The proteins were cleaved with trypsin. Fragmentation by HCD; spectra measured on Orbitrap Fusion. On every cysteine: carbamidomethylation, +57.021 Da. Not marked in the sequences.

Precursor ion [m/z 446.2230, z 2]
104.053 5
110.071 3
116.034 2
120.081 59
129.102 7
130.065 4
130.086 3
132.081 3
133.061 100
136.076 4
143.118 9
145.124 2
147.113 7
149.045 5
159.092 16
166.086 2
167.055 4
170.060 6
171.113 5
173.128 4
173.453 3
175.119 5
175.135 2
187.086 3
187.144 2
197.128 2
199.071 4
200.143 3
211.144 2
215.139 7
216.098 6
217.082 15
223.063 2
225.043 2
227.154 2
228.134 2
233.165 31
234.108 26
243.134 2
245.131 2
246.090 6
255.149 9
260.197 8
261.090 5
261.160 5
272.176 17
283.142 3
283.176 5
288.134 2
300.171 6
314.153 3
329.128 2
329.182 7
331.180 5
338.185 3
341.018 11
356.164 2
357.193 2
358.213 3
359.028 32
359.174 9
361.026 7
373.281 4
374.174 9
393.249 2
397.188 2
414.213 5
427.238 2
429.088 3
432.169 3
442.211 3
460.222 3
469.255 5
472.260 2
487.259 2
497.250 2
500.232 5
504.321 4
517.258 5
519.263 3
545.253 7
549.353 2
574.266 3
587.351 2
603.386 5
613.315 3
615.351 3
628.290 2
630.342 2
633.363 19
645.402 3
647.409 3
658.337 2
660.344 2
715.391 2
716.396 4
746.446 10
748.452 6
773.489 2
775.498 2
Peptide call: WLGGMLTN - 0.99
Molecular formula: C40H62N10O11S
Precursor error: -0.6 ppm
Matched intensity: 37%
Source protein: Small ribosomal subunit protein uS2 (rpsB, P0A7V2)
Location: 96-103
Organism: Escherichia coli
Residues whose order the peaks leave open: W1-L2
Annotated peaks: {"y1+": 133.061, "y2+": 234.108, "b2+": 300.171, "b3+": 357.193, "b4+": 414.213, "b5+": 545.253, "b6+": 658.337, "y1-NH3+": 116.034, "y2-H2O+": 216.098, "y2-NH3+": 217.082, "y3-H2O+": 329.182, "y4-H2O+": 460.222, "y6-H2O+": 574.266, "a2+": 272.176, "a5+": 517.258, "a6+": 630.342, "int LGG": 228.134, "int GGM": 246.090, "int LGGM": 359.174, "imm. M": 104.053, "imm. W": 159.092}